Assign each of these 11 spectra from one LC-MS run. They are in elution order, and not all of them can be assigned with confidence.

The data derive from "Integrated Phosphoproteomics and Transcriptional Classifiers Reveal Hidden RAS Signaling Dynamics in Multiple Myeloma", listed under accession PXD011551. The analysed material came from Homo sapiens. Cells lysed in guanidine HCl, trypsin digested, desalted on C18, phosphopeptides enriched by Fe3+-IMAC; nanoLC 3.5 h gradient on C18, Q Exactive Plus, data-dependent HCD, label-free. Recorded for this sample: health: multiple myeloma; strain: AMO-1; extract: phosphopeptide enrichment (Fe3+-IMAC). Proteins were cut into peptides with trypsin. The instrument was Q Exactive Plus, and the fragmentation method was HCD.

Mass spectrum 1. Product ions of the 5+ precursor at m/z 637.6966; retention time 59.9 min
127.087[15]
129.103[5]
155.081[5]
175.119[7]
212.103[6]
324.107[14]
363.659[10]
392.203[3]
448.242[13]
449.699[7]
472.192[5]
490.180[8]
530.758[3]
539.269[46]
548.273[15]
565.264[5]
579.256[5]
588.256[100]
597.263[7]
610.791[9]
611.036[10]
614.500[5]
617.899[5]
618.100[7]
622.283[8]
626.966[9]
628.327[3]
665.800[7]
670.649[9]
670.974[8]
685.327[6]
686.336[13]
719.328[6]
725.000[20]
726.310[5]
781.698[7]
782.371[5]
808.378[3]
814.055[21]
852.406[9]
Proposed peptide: RAHT[Phospho]PTPGIYMGRPTHSGGGGGGGGGGGGGGGGRR isolated at M+1 (likely) / RAHTPT[Phospho]PGIYMGRPTHSGGGGGGGGGGGGGGGGRR isolated at M+1 (unlikely)
Annotated peaks, taking the likeliest candidate: 175.12 -> y(1)+ | 363.66 -> b(6)-H2O++ | 448.24 -> b(4)-H3PO4+ | 449.70 -> b(8)++ | 565.26 -> y(16)++ | 579.26 -> b(10)-NH3++ | 617.90 -> precursor-H3PO4^5 | 618.10 -> precursor-H3PO4^5 M+1 | 622.28 -> y(18)++ | 626.97 -> y(24)+++ | 665.80 -> y(19)++ | 670.65 -> y(25)+++ | 725.00 -> y(26)+++ | 726.31 -> b(6)-H2O+ | 781.70 -> y(28)+++ | 808.38 -> b(14)++ | 814.06 -> y(29)+++

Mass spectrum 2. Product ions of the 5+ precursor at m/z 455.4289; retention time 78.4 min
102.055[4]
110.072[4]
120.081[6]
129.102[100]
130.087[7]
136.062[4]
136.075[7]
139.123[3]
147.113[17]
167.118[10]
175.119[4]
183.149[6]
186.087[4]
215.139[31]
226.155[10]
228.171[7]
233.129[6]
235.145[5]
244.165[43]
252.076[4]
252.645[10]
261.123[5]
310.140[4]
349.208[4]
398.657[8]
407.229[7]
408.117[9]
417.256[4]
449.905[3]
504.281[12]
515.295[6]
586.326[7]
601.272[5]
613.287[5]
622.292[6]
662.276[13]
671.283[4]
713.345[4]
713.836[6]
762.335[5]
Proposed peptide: VKPETPPRQSHSGSIS[Phospho]PYPK isolated at M+1 (likely)
Annotated peaks: 102.06 -> imm. E | 110.07 -> imm. H | 129.10 -> y(1)-H2O+ | 130.09 -> y(1)-NH3+ | 136.08 -> imm. Y | 147.11 -> y(1)+ | 226.16 -> y(2)-H2O+ | 228.17 -> b(2)+ | 244.17 -> y(2)+ | 252.65 -> y(4)++ | 407.23 -> y(3)+ | 504.28 -> y(4)+ | 671.28 -> y(5)+

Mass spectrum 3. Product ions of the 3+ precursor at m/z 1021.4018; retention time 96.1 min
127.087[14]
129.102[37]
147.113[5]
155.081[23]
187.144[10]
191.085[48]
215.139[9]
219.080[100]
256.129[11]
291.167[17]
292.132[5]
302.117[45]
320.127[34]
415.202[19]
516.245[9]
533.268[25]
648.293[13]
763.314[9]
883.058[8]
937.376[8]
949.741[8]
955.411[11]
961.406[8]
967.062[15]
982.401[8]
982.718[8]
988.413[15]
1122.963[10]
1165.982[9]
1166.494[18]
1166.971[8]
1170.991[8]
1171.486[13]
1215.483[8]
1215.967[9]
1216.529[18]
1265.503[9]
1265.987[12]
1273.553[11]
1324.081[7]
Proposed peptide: M[Oxidation]ATLTSGGEKPNKDLES[Phospho]C[Carbamidomethyl]S[Phospho]DDDNQGSK isolated at M+2 (possible) / M[Oxidation]ATLTS[Phospho]GGEKPNKDLES[Phospho]C[Carbamidomethyl]SDDDNQGSK isolated at M+2 (unlikely) / M[Oxidation]ATLTS[Phospho]GGEKPNKDLESC[Carbamidomethyl]S[Phospho]DDDNQGSK isolated at M+2 (unlikely) / M[Oxidation]ATLT[Phospho]SGGEKPNKDLES[Phospho]C[Carbamidomethyl]SDDDNQGSK isolated at M+2 (unlikely)
Annotated peaks, taking the likeliest candidate: 129.10 -> y(1)-H2O+ | 147.11 -> y(1)+ | 155.08 -> b(2)-CH4SO+ | 187.14 -> internal TL-CO | 191.09 -> a(2)+ | 215.14 -> internal TL | 219.08 -> b(2)+ | 256.13 -> b(3)-CH4SO+ | 291.17 -> y(3)+ | 292.13 -> a(3)+ | 302.12 -> b(3)-H2O+ | 320.13 -> b(3)+ | 415.20 -> b(4)-H2O+ | 516.25 -> b(5)-H2O+ | 533.27 -> y(5)+ | 648.29 -> y(6)+ | 763.31 -> y(7)+ | 1215.48 -> b(22)-H3PO4++ | 1265.50 -> y(23)-H3PO4++

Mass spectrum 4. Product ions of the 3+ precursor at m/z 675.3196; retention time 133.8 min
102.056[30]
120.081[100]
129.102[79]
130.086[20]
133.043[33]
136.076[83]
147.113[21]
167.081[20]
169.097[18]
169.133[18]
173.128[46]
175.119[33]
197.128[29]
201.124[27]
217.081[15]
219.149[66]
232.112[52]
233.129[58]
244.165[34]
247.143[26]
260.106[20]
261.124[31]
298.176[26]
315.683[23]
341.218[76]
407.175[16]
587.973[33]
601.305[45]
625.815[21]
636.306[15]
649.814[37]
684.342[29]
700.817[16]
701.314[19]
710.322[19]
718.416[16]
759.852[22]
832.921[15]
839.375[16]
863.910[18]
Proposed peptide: YPPVTPS[Phospho]PPC[Carbamidomethyl]QSKYPPK isolated at M+1 (probable)
Molecular formula: C90H136N21O28PS
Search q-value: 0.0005
Residues the ladder does not order: Y1-P2, P3-S7, P8-Y14
Annotated peaks: 129.10 -> y(1)-H2O+ | 130.09 -> y(1)-NH3+ | 133.04 -> imm. C(cam) | 136.08 -> imm. Y | 147.11 -> y(1)+ | 233.13 -> a(2)+ | 244.17 -> y(2)+ | 261.12 -> b(2)+ | 298.18 -> internal PVT | 341.22 -> y(3)+ | 601.31 -> y(10)++ | 684.34 -> y(12)-H3PO4++ | 832.92 -> y(15)-H3PO4++

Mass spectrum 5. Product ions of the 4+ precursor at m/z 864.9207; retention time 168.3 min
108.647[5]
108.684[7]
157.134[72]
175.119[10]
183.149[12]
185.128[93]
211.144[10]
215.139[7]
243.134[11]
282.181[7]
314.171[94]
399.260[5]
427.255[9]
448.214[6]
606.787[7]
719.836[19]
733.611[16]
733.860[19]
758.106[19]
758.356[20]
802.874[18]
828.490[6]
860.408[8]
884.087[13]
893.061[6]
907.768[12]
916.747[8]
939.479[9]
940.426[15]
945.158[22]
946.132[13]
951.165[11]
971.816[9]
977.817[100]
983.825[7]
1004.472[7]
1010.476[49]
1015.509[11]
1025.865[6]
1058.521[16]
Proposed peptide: ALELPLAASSIPRPRT[Phospho]PS[Phospho]PESHRSPAEGSER isolated at M+1 (possible) / ALELPLAAS[Phospho]SIPRPRTPS[Phospho]PESHRSPAEGSER isolated at M+1 (unlikely) / ALELPLAASS[Phospho]IPRPRTPS[Phospho]PESHRSPAEGSER isolated at M+1 (unlikely)
Annotated peaks, taking the likeliest candidate: 157.13 -> a(2)+ | 175.12 -> y(1)+ | 183.15 -> internal LP-CO | 185.13 -> b(2)+ | 211.14 -> internal LP | 215.14 -> internal LE-CO | 243.13 -> internal LE | 282.18 -> internal PLA | 314.17 -> b(3)+ | 399.26 -> a(4)+ | 427.26 -> b(4)+ | 448.21 -> y(4)+ | 606.79 -> y(11)++ | 719.84 -> y(13)++ | 802.87 -> y(15)-H3PO4++ | 828.49 -> b(16)-H3PO4++ | 860.41 -> precursor-NH3++++ | 893.06 -> y(23)+++ | 916.75 -> y(24)+++ | 940.43 -> y(25)+++ | 1010.48 -> y(27)+++

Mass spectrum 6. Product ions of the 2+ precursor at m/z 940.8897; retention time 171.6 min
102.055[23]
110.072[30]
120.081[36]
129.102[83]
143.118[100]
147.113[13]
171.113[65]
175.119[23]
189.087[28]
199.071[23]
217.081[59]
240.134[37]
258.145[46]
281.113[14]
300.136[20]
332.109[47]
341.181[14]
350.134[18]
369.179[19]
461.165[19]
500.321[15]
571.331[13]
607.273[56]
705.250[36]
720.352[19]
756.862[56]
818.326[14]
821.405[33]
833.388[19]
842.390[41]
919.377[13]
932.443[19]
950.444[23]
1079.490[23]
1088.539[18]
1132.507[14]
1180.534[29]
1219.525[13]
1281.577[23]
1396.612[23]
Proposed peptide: GLSEDTTEETLKES[Phospho]FD (confident)
Molecular formula: C75H118N17O37P
Mass error: +1.9 ppm
Residues the ladder does not order: G1-L2, E4-E9, K12-S14, F15-D16
Annotated peaks: 102.06 -> imm. E | 120.08 -> imm. F | 143.12 -> a(2)+ | 171.11 -> b(2)+ | 189.09 -> internal SE-CO | 199.07 -> internal SE-H2O | 217.08 -> internal SE | 240.13 -> b(3)-H2O+ | 258.15 -> b(3)+ | 281.11 -> y(2)+ | 332.11 -> internal SED | 350.13 -> y(3)-H3PO4+ | 369.18 -> b(4)-H2O+ | 607.27 -> y(5)-H3PO4+ | 705.25 -> y(5)+ | 720.35 -> y(6)-H3PO4+ | 818.33 -> y(6)+ | 821.41 -> y(7)-H3PO4+ | 919.38 -> y(7)+ | 950.44 -> y(8)-H3PO4+ | 1079.49 -> y(9)-H3PO4+ | 1180.53 -> y(10)-H3PO4+ | 1281.58 -> y(11)-H3PO4+ | 1396.61 -> y(12)-H3PO4+

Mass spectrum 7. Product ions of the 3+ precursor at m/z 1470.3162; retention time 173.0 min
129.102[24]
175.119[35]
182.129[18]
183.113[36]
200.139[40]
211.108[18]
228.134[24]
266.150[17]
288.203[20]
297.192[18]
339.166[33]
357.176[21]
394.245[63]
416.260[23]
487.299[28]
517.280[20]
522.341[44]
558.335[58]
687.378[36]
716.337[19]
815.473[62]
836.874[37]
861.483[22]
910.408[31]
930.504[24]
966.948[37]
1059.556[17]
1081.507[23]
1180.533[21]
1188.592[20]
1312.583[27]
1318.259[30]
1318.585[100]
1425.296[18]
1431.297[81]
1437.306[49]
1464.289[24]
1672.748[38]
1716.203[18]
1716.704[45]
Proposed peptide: QVEPPAKKPATPAEDDEDDDIDLFGS[Phospho]DNEEEDKEAAQLR isolated at M+2 (probable)
Molecular formula: C181H281N48O78P
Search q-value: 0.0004
Residues the ladder does not order: Q1-V2, P4-P9, A10-D27, N28-E29
Annotated peaks: 175.12 -> y(1)+ | 200.14 -> a(2)+ | 211.11 -> b(2)-NH3+ | 228.13 -> b(2)+ | 266.15 -> internal PPA | 288.20 -> y(2)+ | 297.19 -> internal PAK | 339.17 -> b(3)-H2O+ | 357.18 -> b(3)+ | 394.25 -> internal PPAK | 416.26 -> y(3)+ | 487.30 -> y(4)+ | 522.34 -> internal PPAKK | 558.34 -> y(5)+ | 687.38 -> y(6)+ | 716.34 -> y(12)++ | 815.47 -> y(7)+ | 836.87 -> y(15)-H3PO4++ | 861.48 -> b(8)-NH3+ | 910.41 -> y(16)-H3PO4++ | 930.50 -> y(8)+ | 966.95 -> y(17)-H3PO4++ | 1180.53 -> b(22)-NH3++ | 1188.59 -> y(10)+ | 1672.75 -> y(15)-H3PO4+ | 1716.70 -> y(30)++

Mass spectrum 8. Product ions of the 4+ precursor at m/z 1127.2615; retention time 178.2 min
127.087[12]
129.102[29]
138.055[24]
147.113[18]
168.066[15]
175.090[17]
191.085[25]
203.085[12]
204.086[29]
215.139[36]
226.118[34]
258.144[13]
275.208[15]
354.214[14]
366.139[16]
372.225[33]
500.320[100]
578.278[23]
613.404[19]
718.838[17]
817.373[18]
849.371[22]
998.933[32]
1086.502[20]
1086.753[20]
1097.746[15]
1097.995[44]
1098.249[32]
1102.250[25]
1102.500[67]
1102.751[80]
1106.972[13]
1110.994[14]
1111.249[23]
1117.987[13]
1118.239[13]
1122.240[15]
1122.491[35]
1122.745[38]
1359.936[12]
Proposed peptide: ELSNSVSTYRPFGLGSES[Phospho]PYKQPSDGM[Oxidation]ERPSSLMDSSQEK isolated at M+2 (unlikely) / ELSNSVSTYRPFGLGS[Phospho]ESPYKQPSDGMERPSSLM[Oxidation]DSSQEK isolated at M+2 (unlikely) / ELSNS[Phospho]VSTYRPFGLGSESPYKQPSDGM[Oxidation]ERPSSLMDSSQEK isolated at M+2 (unlikely) / ELS[Phospho]NSVSTYRPFGLGSESPYKQPSDGM[Oxidation]ERPSSLMDSSQEK isolated at M+2 (unlikely)
Annotated peaks, taking the likeliest candidate: 129.10 -> y(1)-H2O+ | 147.11 -> y(1)+ | 215.14 -> a(2)+ | 258.14 -> y(2)-H2O+ | 354.21 -> internal KQP | 578.28 -> y(5)+ | 817.37 -> y(15)-CH4SO++ | 849.37 -> y(15)++ | 998.93 -> y(18)++ | 1102.25 -> precursor-H3PO4++++ | 1102.50 -> precursor-H3PO4++++ M+1 | 1102.75 -> precursor-H3PO4++++ M+2 | 1117.99 -> b(20)-NH3++ | 1122.24 -> precursor-H2O++++ | 1122.49 -> precursor-NH3++++ | 1122.75 -> precursor-NH3++++ M+1

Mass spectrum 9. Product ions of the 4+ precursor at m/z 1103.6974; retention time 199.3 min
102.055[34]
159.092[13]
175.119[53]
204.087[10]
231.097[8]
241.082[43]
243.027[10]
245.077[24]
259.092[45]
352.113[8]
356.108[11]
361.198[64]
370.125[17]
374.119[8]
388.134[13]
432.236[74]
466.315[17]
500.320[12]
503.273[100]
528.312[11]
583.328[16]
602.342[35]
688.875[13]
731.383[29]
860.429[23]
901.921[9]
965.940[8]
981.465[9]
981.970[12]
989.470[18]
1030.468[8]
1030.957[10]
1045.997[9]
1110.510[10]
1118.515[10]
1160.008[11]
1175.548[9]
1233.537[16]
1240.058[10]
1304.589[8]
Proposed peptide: EEEEEEEEEGTYHC[Carbamidomethyl]TEC[Carbamidomethyl]EDSFDNLGELHGHFM[Oxidation]LHAR isolated at M+1 (possible)
Annotated peaks: 102.06 -> a(1)+ | 175.12 -> y(1)+ | 231.10 -> a(2)+ | 241.08 -> b(2)-H2O+ | 259.09 -> b(2)+ | 370.13 -> b(3)-H2O+ | 388.13 -> b(3)+

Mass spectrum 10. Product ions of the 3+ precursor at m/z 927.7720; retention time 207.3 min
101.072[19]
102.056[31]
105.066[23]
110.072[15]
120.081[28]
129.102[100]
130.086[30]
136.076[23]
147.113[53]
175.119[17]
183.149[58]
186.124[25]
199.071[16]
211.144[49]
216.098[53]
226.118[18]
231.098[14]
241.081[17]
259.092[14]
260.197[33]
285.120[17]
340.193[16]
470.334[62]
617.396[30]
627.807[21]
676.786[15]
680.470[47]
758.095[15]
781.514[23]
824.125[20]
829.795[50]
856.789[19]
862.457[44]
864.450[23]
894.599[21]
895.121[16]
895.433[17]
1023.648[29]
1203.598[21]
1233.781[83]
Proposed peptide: SQS[Phospho]SS[Phospho]QFRS[Phospho]QGKPIELTPLPLLK (unlikely) / SQS[Phospho]S[Phospho]SQFRS[Phospho]QGKPIELTPLPLLK (unlikely) / SQS[Phospho]S[Phospho]S[Phospho]QFRSQGKPIELTPLPLLK (unlikely) / SQSS[Phospho]S[Phospho]QFRS[Phospho]QGKPIELTPLPLLK (unlikely)
Annotated peaks, taking the likeliest candidate: 101.07 -> imm. Q | 102.06 -> imm. E | 120.08 -> imm. F | 129.10 -> y(1)-H2O+ | 130.09 -> y(1)-NH3+ | 147.11 -> y(1)+ | 183.15 -> internal PI-CO | 186.12 -> internal GK | 199.07 -> b(2)-NH3+ | 211.14 -> internal PI | 216.10 -> b(2)+ | 260.20 -> y(2)+ | 285.12 -> b(3)-H3PO4+ | 470.33 -> y(4)+ | 617.40 -> y(11)++ | 680.47 -> y(6)+ | 781.51 -> y(7)+ | 894.60 -> y(8)+ | 895.12 -> precursor-H3PO4+++ | 1023.65 -> y(9)+ | 1233.78 -> y(11)+

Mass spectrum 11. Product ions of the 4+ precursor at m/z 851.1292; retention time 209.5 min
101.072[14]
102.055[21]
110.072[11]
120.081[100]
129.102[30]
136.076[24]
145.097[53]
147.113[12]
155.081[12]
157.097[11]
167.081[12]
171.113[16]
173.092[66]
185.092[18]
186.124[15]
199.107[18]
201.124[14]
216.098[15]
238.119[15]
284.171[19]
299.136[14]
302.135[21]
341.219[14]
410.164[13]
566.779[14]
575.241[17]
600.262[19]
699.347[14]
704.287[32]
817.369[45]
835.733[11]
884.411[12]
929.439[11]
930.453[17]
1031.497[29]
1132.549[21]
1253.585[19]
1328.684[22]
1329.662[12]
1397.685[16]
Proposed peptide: TAESQT[Phospho]PTPSATSFFSGKS[Phospho]PVTTLLEC[Carbamidomethyl]MHK isolated at M+1 (possible) / TAESQTPT[Phospho]PSATSFFSGKS[Phospho]PVTTLLEC[Carbamidomethyl]MHK isolated at M+1 (unlikely) / TAESQTPTPSATS[Phospho]FFSGKS[Phospho]PVTTLLEC[Carbamidomethyl]MHK isolated at M+1 (unlikely) / TAES[Phospho]QTPTPSATSFFSGKS[Phospho]PVTTLLEC[Carbamidomethyl]MHK isolated at M+1 (unlikely)
Annotated peaks, taking the likeliest candidate: 101.07 -> imm. Q | 102.06 -> imm. E | 110.07 -> imm. H | 120.08 -> imm. F | 129.10 -> y(1)-H2O+ | 145.10 -> a(2)+ | 147.11 -> y(1)+ | 155.08 -> b(2)-H2O+ | 157.10 -> internal PS-CO | 167.08 -> internal PS-H2O | 171.11 -> internal PT-CO | 173.09 -> b(2)+ | 185.09 -> internal PS | 186.12 -> internal GK | 199.11 -> internal PT | 201.12 -> internal VT | 216.10 -> internal SQ | 284.17 -> y(2)+ | 302.14 -> b(3)+ | 566.78 -> y(9)++ | 575.24 -> y(4)+ | 600.26 -> b(6)-H3PO4+ | 699.35 -> y(12)-H3PO4++ | 704.29 -> y(5)+ | 817.37 -> y(6)+ | 884.41 -> y(15)++ | 930.45 -> y(7)+ | 1031.50 -> y(8)+ | 1132.55 -> y(9)+ | 1328.68 -> y(11)+ | 1397.69 -> y(12)-H3PO4+